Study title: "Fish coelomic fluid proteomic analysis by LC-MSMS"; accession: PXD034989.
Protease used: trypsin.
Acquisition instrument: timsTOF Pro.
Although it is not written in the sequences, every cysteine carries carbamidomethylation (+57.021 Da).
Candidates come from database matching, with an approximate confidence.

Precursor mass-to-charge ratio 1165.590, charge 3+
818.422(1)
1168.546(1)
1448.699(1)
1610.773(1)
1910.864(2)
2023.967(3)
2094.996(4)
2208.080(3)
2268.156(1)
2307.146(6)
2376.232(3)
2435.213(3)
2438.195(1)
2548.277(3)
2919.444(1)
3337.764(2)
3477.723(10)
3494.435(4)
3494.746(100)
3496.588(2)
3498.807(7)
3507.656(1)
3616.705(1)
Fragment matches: 818.422 y7; 1610.773 b13; 1910.864 b16; 2023.967 b17; 2094.996 b18; 2208.080 b19; 2307.146 b20; 2435.213 b21; 2548.277 b22; 2919.444 b25; 3494.746 p
Possible sequences:
1. NIIIHHEYNAQNYANDIALVQLEELNLSDK: 90%
Bonds covered: 10 of 29
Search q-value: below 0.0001
Neutral mass: 3493.748 Da
Order taken from the database: N1-Y13, A14-D16, E24-L25, N26-K30